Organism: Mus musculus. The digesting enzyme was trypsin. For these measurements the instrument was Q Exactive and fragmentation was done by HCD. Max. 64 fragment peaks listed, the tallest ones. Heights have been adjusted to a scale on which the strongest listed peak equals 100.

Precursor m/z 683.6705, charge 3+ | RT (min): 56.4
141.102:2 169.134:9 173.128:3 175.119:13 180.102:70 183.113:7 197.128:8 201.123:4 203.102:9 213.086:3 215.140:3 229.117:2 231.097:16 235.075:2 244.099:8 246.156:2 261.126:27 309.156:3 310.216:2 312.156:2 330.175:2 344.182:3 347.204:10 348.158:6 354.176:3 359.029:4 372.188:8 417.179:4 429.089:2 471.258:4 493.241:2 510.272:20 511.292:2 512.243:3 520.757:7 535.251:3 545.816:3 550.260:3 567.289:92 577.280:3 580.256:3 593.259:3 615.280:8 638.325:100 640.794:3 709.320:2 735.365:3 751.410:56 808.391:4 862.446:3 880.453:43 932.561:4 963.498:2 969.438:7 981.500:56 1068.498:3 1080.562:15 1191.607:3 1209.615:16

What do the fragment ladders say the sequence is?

Taking the precursor at m/z 683.6705 with its charge of 3+, we get a neutral mass of 2047.990 Da.

y-ion ladder, read starting at the C-terminus, from H2O plus a proton (19.018):
y1 175.119: +156.101 = R
y2 246.156: +71.037 = A
y3 347.204: +101.048 = T
y4 510.272: +163.068 = Y
y5 567.289: +57.017 = G
y6 638.325: +71.036 = A
y7 751.410: +113.085 = L/I
y8 880.453: +129.043 = E
y9 981.500: +101.047 = T
y10 1080.562: +99.062 = V
y11 1209.615: +129.053 = E
Delta mass, final y ion to intact peptide (MH+): 839.38 = a stretch that the mass alone does not identify

b ions in order from the N-terminus, measured from a proton (1.007):
b2 261.126: +260.119 = a gap, perhaps L/I + M(+15.99), or P + Y
b3 348.158: +87.032 = S
b ion 969.438: +621.280 = a stretch that the mass alone does not identify
b ion 1068.498: +99.060 = V

The complement of y 1209.615 lies 492.23 from b 348.158: a stretch that the mass alone does not identify

These steps get as far as (260.119 Da)S(492.23 Da)EVTELAGYTAR, leaving the gaps open. Any L could be I.

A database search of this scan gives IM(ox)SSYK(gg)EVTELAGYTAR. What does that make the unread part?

260.119 Da is IM(ox), whose residues add up to 260.119.
492.23 Da is SYK(gg), whose residues add up to 492.233.
Total: 2047.988 Da calculated, 2047.990 Da from the precursor.

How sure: almost certain
Interpreted peaks: {"internal VT-CO": 173.128, "y1": 175.119, "internal VT-H2O": 183.113, "b2-CH4SO": 197.128, "internal VT": 201.123, "internal TE-CO": 203.102, "internal TE-H2O": 213.086, "internal EV": 229.117, "internal TE": 231.097, "internal M(ox)S": 235.075, "y2": 246.156, "b2": 261.126, "y3-NH3": 330.175, "internal TEL": 344.182, "y3": 347.204, "b3": 348.158, "internal K(gg)E-H2O": 354.176, "internal K(gg)E": 372.188, "b4-H2O": 417.179, "internal K(gg)EV": 471.258, "y4-NH3": 493.241, "y4": 510.272, "internal YK(gg)E": 535.251, "y5-NH3": 550.260, "y5": 567.289, "y6": 638.325, "b10-H2O^2": 640.794, "y7": 751.410, "y8-H2O": 862.446, "y8": 880.453, "y9-H2O": 963.498, "b7": 969.438, "y9": 981.500, "b8": 1068.498, "y10": 1080.562, "y11-H2O": 1191.607, "y11": 1209.615}